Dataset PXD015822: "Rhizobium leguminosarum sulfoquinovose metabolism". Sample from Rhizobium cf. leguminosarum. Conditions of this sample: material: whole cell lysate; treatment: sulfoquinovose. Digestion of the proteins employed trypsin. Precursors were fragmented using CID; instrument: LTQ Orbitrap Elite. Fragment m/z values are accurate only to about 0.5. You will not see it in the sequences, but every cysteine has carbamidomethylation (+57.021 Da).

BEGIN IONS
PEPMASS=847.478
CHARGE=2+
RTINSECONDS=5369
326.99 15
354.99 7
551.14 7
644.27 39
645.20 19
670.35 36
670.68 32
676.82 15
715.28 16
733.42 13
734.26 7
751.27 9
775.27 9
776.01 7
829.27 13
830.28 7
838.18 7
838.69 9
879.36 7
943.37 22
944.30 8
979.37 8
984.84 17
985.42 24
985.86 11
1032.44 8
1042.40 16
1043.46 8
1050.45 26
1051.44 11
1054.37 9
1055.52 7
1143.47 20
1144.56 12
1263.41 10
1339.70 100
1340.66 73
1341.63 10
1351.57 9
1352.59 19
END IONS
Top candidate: SGPIPVTVDIAPGPVFK
Confidence in the match: fairly high, 90%
Intensity explained: 68%; Bond coverage: 7 of 16
Fragment matches: 644.27: y6, 715.28: y7, 943.37: y9, 1042.40: y10, 1143.47: y11, 1339.70: y13, 670.35: y13^2, 775.27: y15^2, 354.99: b4, 551.14: b6, 751.27: b8, 979.37: b10, 1050.45: b11, 1032.44: b11-H2O, 326.99: a4, 838.69: p-H2O^2, 645.20: y6 iso1, 944.30: y9 iso1, 1043.46: y10 iso1, 1051.44: b11 iso1, 1144.56: y11 iso1, 1340.66: y13 iso1